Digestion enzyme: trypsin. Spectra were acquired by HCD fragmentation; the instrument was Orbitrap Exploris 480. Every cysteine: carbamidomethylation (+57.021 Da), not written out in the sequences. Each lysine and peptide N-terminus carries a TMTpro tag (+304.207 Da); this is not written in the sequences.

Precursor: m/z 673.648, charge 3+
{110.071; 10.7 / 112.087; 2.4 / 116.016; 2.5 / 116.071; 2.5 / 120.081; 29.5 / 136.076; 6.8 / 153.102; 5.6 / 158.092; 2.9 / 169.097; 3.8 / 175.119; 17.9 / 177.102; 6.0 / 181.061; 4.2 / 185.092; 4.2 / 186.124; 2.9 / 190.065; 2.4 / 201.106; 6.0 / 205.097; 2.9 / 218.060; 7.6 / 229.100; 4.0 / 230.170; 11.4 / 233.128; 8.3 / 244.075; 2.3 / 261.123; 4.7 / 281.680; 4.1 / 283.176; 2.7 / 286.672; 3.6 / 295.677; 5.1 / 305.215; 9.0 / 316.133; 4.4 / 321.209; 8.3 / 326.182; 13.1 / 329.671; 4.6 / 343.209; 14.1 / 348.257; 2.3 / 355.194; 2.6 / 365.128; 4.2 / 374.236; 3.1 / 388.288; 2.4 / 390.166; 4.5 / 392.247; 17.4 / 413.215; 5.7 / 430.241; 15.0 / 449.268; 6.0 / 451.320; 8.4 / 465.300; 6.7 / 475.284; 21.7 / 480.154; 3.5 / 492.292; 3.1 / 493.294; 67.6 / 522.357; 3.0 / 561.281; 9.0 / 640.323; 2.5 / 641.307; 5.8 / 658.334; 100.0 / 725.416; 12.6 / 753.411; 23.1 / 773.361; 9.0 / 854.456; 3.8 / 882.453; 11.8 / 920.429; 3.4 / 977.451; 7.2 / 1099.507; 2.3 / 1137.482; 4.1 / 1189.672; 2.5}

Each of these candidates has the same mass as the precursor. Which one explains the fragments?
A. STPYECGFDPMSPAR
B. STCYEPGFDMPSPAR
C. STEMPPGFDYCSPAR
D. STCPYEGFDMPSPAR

A. Totals of matched b and y ions: 15 for A, 11 for B, 5 for C and 11 for D.

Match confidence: 99%
Fragment matches:
175.119 y(1) +R
343.209 y(3) +PA
430.241 y(4) +S
561.281 y(5) +M
658.334 y(6) +P
329.671 y(6)^2
773.361 y(7) +D
920.429 y(8) +F
977.451 y(9) +G
1137.482 y(10) +C
392.247 b(1) +S
493.294 b(2) +T
753.411 b(4) +PY
882.453 b(5) +E
1099.507 b(7) +CG
158.092 y(1)-NH3
326.182 y(3)-NH3
413.215 y(4)-NH3
640.323 y(6)-H2O
641.307 y(6)-NH3
475.284 b(2)-H2O
465.300 a(2)
725.416 a(4)
854.456 a(5)
169.097 int(PA)
177.102 int(GF-CO)
185.092 int(SP)
190.065 int(CG-CO)
201.106 int(PM-CO)
205.097 int(GF)
218.060 int(CG)
229.100 int(PM)
233.128 int(PY-CO)
261.123 int(PY)
316.133 int(PMS)
365.128 int(CGF)
390.166 int(PYE)
480.154 int(CGFD)
112.087 immonium R-NH3
120.081 immonium F
136.076 immonium Y
305.215 cleaved tag